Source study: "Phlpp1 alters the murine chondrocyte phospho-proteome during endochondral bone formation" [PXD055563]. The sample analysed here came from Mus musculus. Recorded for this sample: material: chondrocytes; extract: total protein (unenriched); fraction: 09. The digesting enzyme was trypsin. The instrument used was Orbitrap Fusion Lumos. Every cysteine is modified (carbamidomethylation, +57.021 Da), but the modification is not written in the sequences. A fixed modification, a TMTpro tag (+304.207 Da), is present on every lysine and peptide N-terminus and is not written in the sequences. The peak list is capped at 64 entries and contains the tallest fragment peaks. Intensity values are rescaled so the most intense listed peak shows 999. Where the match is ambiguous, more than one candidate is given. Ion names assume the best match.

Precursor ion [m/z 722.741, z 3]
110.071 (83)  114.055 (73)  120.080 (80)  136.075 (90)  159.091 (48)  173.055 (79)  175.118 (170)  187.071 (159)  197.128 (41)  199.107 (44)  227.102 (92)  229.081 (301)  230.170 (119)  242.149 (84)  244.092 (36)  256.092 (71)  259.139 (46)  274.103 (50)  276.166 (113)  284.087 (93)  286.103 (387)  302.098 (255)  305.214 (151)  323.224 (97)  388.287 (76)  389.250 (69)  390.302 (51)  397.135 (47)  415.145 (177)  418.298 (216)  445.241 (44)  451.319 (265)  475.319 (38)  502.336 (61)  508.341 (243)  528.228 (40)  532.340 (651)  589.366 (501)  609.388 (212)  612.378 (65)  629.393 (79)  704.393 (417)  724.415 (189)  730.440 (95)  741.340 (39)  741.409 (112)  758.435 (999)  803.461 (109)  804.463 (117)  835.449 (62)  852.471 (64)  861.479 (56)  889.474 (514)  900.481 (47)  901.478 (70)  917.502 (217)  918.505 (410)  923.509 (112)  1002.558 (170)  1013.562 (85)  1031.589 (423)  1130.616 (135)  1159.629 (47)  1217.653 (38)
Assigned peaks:
451.32  y1 +K
508.34  y2 +G
609.39  y3 +T
724.42  y4 +D
852.47  y5 +Q
923.51  y6 +A
418.30  b1 +L
532.34  b2 +N
629.39  b3 +P
758.44  b4 +E
889.47  b5 +M
1002.56  b6 +L
1130.62  b7 +Q
835.45  y5-NH3
741.41  b4-NH3
390.30  a1
730.44  a4
861.48  a5
199.11  PE-CO internal
227.10  PE internal
242.15  LQ internal
244.09  QD internal
256.09  DTG-H2O internal
274.10  DTG internal
305.21  cleaved tag
Proposed sequence: LNPEMLQIAQDTGK
Probability correct: 0.99
Mods: only the fixed ones | Monoisotopic mass: 2165.2011 Da | Intensity explained: 47% | Cleavages seen: 13 of 13 | Protein: Transformation/transcription domain-associated protein (Trrap, Q80YV3) | Protein positions: 2397-2410 | Precursor neutral mass: 2165.201 Da | Residues the ladder does not order: none